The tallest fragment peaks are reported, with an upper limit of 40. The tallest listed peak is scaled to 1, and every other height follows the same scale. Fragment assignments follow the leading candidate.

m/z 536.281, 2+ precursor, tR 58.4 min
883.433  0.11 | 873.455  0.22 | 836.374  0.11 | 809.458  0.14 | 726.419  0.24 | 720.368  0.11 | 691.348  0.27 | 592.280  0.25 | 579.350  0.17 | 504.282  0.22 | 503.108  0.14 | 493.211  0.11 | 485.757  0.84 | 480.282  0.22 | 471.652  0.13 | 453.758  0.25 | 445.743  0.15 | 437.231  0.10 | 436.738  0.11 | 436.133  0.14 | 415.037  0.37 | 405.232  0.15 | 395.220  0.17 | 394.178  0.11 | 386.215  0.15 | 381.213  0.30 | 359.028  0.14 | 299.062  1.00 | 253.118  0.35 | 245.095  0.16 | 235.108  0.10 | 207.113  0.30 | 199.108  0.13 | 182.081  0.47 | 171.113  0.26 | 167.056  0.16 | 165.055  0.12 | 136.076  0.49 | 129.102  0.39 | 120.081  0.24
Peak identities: F immonium (120.081), Y immonium (136.076), a2 (171.113), y1 (182.081), b2 (199.108), y2-18 (235.108), PM[Oxidation] internal (245.095), y2 (253.118), y3 (381.213), M[Oxidation]FV internal (394.178), y7-64^2+ (405.232), b8-18^2+ (436.738), y7^2+ (437.231), b8^2+ (445.743), y8-64^2+ (453.758), y4 (480.282), y8^2+ (485.757), b4 (493.211), p-64^2+ (504.282), y5 (579.350), b5 (592.280), b6 (691.348), y6 (726.419), y7-64 (809.458), y7 (873.455)
Assignment: TPM[Oxidation]FVVKAY
Reliability: 99%
Not ruled out: n/a
Elemental formula: C51H78N10O13S
Monoisotopic mass: 1070.5471 Da
Matched intensity: 63%
Cleavages seen: 8 of 8
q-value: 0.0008
Precursor neutral mass: 1070.547 Da

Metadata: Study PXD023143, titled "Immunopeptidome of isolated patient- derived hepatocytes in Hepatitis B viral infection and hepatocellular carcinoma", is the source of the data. Organism: Homo sapiens. No enzymatic digestion preceded the measurement of these peptides. The spectra come from Orbitrap Fusion Lumos, and fragmentation was by HCD.